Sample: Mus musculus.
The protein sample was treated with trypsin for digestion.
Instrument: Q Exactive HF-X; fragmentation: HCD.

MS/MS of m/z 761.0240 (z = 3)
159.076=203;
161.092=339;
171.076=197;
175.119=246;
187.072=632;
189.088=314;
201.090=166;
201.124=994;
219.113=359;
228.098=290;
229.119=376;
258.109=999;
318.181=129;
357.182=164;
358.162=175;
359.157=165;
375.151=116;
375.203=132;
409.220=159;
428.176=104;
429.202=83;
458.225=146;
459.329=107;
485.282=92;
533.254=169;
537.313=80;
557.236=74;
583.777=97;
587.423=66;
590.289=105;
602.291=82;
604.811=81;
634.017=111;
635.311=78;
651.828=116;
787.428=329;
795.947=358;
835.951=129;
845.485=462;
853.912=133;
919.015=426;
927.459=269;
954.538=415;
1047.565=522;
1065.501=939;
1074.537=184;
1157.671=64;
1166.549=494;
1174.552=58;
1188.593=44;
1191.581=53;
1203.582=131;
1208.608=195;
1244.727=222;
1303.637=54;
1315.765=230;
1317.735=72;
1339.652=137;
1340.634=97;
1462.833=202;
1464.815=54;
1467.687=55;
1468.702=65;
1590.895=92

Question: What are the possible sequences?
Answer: {"DLEAEQQQMWNEELKYAR": "99%"}

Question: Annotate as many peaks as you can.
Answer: y1 at 175.119, a2 at 201.124, b2 at 229.119, b3 at 358.162, y3 at 409.220, b4 at 429.202, y4 at 537.313, y9++ at 604.811, y13-NH3++ at 853.912, y9-NH3 at 1191.581, y9 at 1208.608, y10 at 1339.652

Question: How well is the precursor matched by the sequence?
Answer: The calculated m/z comes out at 761.0233, for an error of +0.9 ppm.

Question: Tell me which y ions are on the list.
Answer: y1, y3, y4, y9 and y10.

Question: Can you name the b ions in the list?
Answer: b2, b3 and b4.